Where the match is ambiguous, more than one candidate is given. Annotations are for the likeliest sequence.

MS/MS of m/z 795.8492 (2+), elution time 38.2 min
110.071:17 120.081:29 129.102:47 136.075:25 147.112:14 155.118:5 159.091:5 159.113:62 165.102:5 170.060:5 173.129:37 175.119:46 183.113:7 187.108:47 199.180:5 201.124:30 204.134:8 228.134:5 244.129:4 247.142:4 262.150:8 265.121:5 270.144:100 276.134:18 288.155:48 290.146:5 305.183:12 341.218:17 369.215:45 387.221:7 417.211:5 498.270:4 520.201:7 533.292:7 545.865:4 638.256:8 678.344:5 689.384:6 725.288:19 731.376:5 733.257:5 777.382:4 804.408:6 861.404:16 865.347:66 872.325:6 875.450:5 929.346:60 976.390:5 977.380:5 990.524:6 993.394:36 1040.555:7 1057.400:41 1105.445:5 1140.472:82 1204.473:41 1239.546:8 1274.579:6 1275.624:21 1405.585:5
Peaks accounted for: 175.119 [y1 +R], 290.146 [y2 +D], 638.256 [y5 +SC(+57.02)T], 725.288 [y6 +S], 872.325 [y7 +M(+15.99)], 929.346 [y8 +G], 1057.400 [y9 +Q], 1204.473 [y10 +F], 187.108 [b2 +SV], 288.155 [b3 +T], 387.221 [b4 +V], 865.347 [y8-CH4SO], 520.201 [y9-H2O++], 1140.472 [y10-CH4SO], 1239.546 [y11-CH4SO], 270.144 [b3-H2O], 369.215 [b4-H2O], 159.113 [a2], 173.129 [int(VT-CO)], 183.113 [int(VT-H2O)], 201.124 [int(VT)], 247.142 [int(VF)], 276.134 [int(FQ)], 120.081 [imm. F]
Sequence: SVTVFQGM(+15.99)SSC(+57.02)TDR [99%]
Modified residues: oxidation on M8 and carbamidomethylation on C11
Formula: C63H103N19O25S2
Precursor error: +1.5 ppm
Share of listed intensity explained: 70%
Cleavages seen: 10 of 13
Protein: Integrin alpha-2 domain-containing protein (DPMN_058602, A0A9D4C2H5)
Observed mass: 1589.684 Da
Residues whose order the peaks leave open: S1-V2, S10-T12

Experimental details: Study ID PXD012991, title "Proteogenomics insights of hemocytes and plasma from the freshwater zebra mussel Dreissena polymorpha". The sample was obtained from Dreissena polymorpha. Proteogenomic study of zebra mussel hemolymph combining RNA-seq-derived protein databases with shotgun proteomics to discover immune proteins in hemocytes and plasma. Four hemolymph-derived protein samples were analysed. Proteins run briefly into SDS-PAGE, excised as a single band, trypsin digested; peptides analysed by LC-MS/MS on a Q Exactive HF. The protein sample was treated with trypsin for digestion.